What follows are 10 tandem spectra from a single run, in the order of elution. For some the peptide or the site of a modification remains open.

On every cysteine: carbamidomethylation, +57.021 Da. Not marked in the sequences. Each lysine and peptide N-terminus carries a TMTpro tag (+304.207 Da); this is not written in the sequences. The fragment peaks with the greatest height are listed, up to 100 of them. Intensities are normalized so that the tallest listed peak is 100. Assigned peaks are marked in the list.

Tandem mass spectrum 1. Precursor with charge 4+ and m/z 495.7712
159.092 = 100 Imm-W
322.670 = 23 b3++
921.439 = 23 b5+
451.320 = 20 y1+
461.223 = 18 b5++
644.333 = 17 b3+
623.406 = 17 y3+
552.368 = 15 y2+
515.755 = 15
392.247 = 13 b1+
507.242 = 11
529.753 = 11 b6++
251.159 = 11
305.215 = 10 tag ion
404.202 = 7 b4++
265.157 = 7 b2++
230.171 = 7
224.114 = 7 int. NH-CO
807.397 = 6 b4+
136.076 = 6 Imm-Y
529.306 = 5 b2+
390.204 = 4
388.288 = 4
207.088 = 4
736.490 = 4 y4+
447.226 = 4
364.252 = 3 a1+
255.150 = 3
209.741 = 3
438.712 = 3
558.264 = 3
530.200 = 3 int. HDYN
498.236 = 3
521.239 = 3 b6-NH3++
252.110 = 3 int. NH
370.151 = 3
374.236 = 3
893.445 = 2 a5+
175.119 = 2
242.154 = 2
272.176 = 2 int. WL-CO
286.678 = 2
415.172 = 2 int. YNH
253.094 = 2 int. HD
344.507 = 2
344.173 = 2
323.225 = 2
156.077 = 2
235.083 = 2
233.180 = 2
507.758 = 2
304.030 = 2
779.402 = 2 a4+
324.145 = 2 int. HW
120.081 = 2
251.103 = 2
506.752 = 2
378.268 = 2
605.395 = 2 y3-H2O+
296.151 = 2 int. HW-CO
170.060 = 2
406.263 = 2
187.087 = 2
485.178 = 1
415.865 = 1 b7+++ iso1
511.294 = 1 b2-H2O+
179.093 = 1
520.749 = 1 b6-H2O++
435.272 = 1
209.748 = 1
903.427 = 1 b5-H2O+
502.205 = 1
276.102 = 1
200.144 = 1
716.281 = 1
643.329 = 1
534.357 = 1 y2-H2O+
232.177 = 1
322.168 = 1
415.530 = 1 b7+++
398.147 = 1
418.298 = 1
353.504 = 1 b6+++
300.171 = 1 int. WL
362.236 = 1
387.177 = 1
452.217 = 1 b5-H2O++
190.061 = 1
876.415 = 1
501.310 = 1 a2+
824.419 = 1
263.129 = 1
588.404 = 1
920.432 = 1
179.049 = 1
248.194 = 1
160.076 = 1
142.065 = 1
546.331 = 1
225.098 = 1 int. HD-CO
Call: SHDYNHWLATK (99%)
Explained intensity: 70% | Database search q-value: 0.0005

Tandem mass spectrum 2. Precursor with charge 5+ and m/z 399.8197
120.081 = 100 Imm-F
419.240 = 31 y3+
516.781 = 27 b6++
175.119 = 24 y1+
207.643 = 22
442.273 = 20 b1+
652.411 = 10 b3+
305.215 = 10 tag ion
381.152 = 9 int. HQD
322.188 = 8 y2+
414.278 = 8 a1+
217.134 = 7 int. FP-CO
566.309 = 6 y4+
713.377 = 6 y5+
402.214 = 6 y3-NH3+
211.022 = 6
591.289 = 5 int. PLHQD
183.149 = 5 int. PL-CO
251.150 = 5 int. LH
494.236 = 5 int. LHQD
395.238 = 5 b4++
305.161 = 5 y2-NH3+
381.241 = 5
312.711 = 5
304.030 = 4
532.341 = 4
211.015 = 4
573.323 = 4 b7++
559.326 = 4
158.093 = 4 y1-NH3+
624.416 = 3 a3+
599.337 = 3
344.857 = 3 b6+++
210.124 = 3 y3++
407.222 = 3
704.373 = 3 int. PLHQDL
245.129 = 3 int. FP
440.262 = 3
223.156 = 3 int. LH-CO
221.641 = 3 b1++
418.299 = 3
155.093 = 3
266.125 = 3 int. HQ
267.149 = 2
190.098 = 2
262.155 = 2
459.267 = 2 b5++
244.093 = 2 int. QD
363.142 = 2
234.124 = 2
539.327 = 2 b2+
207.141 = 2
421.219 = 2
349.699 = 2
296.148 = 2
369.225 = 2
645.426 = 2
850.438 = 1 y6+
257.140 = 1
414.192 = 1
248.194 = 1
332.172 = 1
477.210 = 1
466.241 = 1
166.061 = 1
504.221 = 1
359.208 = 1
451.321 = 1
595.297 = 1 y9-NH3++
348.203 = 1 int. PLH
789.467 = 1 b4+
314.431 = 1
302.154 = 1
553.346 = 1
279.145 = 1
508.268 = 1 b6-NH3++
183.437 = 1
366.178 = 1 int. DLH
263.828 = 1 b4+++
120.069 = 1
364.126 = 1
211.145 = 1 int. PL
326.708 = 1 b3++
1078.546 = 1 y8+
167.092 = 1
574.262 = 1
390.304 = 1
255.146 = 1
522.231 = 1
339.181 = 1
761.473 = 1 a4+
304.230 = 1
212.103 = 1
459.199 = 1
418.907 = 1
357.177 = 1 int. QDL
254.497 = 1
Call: HPLHQDLHFFPFR (99%)
Explained intensity: 74% | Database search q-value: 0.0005

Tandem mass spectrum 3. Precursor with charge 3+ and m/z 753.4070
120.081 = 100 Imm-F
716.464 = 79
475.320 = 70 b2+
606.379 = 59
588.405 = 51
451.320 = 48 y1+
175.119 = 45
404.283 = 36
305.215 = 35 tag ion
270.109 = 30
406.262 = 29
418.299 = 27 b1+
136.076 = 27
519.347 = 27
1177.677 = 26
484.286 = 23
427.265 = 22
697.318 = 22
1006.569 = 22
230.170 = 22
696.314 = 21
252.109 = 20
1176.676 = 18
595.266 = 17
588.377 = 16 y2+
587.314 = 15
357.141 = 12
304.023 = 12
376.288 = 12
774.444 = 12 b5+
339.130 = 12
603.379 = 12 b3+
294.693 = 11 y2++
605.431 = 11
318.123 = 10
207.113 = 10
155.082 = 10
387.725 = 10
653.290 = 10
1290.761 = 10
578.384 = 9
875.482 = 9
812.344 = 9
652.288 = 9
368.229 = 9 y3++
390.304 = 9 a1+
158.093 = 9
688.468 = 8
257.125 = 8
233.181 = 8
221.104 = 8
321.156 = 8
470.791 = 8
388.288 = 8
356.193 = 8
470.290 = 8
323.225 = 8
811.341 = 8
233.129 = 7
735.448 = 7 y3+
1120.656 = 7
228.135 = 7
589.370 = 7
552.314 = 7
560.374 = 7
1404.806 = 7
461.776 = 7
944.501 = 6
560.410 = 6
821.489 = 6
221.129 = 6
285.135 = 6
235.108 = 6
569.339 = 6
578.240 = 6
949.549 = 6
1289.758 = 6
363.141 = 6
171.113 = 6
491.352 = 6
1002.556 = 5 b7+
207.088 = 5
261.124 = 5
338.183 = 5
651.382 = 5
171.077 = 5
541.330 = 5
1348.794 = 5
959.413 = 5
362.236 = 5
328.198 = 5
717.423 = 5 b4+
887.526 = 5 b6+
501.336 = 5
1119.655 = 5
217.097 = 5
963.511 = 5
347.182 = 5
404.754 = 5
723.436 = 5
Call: LGQNGLDNGFAMFHK with an M+1 precursor (99%)
Explained intensity: 26% | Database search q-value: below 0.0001

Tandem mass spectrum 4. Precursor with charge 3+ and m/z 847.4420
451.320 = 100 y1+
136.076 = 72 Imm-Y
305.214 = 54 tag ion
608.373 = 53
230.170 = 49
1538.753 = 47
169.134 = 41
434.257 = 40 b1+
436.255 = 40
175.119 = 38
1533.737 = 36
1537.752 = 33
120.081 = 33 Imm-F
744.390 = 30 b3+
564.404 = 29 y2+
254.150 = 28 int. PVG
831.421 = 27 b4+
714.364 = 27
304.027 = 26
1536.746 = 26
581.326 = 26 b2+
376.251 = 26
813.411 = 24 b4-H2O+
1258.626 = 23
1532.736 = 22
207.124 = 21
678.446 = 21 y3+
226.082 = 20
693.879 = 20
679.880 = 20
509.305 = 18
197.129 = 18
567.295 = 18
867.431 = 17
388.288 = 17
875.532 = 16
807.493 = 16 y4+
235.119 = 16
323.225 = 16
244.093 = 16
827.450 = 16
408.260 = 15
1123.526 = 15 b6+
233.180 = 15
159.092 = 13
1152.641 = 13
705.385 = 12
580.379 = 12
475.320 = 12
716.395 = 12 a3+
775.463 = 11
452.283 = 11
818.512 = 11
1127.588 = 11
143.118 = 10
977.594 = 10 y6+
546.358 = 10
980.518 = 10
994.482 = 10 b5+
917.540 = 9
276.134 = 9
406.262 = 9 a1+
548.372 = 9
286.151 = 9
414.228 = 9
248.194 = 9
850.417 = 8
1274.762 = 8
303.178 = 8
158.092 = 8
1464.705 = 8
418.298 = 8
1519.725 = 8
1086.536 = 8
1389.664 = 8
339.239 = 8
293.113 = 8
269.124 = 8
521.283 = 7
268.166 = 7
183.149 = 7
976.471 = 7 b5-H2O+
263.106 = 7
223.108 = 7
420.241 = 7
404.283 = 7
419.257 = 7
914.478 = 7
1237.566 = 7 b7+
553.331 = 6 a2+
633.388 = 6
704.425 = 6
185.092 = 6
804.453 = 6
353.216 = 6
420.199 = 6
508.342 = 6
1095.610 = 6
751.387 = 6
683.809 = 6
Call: EFYSYENEPVGIENLK with an M+1 precursor (80%) / EFYSYEN[+0.9840]EPVGIENLK (10%)
A deamidated peptide is hard to tell from a heavier isotope of the unmodified one.

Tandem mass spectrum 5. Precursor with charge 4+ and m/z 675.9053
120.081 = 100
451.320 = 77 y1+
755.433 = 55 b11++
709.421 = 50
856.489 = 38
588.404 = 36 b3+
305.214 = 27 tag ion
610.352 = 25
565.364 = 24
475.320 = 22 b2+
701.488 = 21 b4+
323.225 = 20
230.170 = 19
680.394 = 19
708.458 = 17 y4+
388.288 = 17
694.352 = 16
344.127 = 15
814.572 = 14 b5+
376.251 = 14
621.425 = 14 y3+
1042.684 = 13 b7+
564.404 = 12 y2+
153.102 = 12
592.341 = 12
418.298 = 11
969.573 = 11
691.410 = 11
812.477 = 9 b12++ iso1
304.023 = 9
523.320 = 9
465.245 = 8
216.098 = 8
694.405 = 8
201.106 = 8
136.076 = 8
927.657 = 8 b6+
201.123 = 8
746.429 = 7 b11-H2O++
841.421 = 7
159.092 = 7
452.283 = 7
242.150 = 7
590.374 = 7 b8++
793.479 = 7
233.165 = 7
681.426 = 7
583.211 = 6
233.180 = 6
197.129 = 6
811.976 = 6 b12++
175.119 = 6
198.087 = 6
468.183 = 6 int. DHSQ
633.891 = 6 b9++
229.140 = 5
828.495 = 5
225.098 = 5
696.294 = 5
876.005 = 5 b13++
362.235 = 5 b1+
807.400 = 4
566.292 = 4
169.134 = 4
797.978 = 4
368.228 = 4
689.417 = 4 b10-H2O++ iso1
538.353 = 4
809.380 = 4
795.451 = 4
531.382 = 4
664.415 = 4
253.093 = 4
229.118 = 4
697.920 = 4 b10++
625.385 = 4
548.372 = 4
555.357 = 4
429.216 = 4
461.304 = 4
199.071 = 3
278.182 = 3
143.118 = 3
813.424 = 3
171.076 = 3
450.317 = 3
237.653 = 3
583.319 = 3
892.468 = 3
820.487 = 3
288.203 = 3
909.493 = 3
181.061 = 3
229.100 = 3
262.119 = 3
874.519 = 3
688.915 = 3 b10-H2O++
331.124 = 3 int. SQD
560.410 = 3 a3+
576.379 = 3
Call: GLILLIDHSQDIQLQSGLK with an M+1 precursor (99%)
Explained intensity: 35% | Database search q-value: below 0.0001

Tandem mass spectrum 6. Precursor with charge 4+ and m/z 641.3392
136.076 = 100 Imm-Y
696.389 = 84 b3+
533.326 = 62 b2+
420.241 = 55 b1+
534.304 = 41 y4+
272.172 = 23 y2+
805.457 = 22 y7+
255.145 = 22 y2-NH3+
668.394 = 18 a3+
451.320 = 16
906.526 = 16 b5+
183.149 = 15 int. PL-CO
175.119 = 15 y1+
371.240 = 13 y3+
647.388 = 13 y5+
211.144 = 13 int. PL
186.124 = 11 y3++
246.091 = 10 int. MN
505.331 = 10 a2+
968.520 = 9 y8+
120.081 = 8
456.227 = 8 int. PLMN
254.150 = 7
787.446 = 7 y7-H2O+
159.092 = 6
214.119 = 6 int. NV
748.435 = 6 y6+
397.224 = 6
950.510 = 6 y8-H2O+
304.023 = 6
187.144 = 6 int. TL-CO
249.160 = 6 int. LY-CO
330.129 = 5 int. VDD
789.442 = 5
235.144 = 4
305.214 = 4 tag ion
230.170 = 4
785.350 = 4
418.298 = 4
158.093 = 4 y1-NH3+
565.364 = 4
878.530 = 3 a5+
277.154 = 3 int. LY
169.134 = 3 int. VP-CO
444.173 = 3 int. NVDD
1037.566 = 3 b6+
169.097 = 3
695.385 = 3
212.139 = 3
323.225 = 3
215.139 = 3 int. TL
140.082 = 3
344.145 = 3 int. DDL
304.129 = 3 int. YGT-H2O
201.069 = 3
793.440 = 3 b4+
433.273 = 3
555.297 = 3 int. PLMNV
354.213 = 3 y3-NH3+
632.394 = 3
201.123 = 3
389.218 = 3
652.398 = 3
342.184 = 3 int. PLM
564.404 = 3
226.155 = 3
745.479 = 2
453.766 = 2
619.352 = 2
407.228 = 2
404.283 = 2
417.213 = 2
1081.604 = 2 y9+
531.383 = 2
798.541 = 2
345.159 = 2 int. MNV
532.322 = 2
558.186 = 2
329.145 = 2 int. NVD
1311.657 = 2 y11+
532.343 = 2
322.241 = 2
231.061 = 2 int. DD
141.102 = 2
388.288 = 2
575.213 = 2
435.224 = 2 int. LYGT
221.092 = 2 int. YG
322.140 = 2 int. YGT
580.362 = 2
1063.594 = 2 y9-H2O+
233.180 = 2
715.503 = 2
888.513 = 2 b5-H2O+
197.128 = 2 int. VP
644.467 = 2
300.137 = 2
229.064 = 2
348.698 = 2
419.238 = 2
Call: DLYPLMNVDDLYGTLYVPR with an M+1 precursor (99%)
Explained intensity: 81% | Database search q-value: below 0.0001

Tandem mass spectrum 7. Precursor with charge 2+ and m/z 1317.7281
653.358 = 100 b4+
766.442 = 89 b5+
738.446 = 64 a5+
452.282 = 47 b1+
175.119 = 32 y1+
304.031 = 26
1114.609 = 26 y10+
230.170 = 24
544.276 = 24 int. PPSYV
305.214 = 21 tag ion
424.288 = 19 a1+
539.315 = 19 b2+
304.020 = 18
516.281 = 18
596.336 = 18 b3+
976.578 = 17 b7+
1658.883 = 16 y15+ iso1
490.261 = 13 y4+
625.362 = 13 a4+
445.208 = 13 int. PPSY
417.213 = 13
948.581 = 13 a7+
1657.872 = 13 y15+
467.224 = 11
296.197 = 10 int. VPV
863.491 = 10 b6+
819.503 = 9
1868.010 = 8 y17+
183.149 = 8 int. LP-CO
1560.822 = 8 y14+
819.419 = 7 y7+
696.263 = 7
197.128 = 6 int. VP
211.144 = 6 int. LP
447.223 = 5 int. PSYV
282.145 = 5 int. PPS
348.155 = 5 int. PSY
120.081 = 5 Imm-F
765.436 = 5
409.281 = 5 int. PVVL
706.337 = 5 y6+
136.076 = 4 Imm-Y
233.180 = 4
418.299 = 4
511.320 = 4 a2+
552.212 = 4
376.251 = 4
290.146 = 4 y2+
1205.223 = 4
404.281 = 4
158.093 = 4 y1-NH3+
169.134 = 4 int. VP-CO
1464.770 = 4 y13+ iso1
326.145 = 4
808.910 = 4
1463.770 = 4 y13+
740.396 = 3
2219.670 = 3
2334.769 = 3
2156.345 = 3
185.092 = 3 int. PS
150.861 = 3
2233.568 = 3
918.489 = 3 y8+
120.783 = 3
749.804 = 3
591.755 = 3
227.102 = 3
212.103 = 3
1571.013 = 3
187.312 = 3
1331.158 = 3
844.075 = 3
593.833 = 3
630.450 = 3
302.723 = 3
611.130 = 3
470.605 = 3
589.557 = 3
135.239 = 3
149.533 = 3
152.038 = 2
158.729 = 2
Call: FSGGLPLPPSYVPVVLSELSDR with an M+1 precursor (99%)
Explained intensity: 74% | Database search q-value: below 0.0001

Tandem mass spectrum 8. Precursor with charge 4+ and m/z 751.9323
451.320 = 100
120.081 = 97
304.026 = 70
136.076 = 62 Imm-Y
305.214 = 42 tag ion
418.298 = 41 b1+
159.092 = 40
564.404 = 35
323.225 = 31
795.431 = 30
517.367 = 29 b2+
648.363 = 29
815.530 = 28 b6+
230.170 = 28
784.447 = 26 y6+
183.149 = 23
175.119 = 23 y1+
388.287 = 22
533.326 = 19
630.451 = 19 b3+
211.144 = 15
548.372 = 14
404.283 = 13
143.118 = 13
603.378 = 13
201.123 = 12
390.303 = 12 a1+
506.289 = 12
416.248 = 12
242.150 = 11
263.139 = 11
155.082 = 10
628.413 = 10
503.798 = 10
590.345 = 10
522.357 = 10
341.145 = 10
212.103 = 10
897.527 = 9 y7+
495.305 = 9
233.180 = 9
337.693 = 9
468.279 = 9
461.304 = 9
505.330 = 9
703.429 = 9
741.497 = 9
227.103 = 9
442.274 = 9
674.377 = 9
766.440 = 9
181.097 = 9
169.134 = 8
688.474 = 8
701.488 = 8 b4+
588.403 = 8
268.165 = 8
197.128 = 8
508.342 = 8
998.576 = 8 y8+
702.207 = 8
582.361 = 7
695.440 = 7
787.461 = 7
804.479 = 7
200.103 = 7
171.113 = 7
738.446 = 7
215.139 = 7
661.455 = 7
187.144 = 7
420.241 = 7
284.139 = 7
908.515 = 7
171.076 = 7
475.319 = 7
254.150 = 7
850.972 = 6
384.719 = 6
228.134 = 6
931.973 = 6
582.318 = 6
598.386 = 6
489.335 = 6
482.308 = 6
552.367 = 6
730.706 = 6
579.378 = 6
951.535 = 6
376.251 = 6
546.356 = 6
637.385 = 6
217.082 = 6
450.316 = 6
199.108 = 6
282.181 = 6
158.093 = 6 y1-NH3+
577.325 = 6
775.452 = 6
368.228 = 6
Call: LVLAGGPLGIM[+15.9949]QAVLDHTIPYLHVR with an M+1 precursor (70%) / LVLAGGPLGIM[+15.9949]Q[+0.9840]AVLDHTIPYLHVR (15%)
A deamidated peptide is hard to tell from a heavier isotope of the unmodified one.

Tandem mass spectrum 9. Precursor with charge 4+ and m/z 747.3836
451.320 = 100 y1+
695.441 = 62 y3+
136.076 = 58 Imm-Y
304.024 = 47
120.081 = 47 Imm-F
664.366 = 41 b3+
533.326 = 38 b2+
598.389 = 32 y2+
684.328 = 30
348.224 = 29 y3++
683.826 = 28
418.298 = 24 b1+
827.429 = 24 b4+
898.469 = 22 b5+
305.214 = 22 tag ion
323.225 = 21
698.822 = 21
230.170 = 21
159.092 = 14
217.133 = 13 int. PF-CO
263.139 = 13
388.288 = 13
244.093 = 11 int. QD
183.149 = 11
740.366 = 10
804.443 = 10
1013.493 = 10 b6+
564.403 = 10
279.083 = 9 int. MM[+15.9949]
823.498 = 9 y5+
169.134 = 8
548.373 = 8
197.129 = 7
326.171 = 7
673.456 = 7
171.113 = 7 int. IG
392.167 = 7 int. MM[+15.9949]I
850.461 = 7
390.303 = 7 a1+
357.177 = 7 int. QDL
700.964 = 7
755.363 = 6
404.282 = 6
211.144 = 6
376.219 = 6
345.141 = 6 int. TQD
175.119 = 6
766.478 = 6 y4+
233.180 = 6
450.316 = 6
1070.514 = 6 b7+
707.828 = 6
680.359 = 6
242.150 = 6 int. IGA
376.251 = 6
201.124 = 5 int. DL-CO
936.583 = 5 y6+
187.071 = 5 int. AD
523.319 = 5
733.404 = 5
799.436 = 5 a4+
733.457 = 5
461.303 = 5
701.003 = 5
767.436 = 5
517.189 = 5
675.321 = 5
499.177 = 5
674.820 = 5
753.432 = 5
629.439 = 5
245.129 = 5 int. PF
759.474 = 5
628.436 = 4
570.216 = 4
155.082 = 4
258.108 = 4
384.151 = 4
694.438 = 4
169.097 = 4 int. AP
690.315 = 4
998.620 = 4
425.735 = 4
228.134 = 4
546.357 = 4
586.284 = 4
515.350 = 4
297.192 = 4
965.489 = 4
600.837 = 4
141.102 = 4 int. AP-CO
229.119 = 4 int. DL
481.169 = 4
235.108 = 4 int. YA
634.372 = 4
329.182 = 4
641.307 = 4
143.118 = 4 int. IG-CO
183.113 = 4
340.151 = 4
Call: IDMYADGTQDLMMM[+15.9949]IIGAPFK with an M+1 precursor (35%) / IDMYADGTQDLMM[+15.9949]MIIGAPFK with an M+1 precursor (30%) / IDMYADGTQDLM[+15.9949]MMIIGAPFK with an M+1 precursor (30%)
These differ only in where the modification sits.

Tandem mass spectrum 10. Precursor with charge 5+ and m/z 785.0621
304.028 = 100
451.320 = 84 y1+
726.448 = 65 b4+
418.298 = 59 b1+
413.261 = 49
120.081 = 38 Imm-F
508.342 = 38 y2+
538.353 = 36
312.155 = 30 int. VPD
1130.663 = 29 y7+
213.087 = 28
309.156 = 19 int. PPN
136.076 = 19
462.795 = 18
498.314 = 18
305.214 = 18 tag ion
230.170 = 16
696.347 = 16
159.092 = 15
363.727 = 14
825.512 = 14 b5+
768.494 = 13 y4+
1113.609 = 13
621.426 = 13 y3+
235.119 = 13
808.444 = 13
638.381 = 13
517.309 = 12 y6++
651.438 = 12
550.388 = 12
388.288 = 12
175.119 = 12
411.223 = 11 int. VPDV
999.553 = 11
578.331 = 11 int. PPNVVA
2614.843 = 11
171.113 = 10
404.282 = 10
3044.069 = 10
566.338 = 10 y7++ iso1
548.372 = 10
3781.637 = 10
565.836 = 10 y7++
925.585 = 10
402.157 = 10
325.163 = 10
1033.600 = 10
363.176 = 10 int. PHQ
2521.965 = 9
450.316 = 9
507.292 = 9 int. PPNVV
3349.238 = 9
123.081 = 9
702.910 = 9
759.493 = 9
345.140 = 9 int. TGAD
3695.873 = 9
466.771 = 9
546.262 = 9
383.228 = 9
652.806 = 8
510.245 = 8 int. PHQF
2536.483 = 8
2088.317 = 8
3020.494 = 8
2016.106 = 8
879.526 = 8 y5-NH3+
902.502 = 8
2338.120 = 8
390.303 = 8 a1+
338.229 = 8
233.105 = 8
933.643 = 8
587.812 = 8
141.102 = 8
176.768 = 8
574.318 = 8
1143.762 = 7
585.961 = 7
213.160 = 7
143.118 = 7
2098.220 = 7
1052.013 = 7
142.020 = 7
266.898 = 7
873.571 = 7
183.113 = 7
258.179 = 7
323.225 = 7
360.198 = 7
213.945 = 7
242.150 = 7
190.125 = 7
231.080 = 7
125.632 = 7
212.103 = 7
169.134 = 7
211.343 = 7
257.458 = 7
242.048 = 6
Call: LPPNVVAVPDVVQAATGADILVFVVPHQFIGK with an M+2 precursor (90%)
Explained intensity: 37% | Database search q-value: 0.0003

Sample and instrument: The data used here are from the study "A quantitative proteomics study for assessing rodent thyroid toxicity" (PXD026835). Material from Rattus norvegicus was analysed. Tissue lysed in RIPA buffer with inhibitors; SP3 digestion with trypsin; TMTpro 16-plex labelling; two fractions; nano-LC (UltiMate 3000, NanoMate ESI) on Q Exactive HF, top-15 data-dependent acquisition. Digested with trypsin. Instrument: Q Exactive HF, HCD.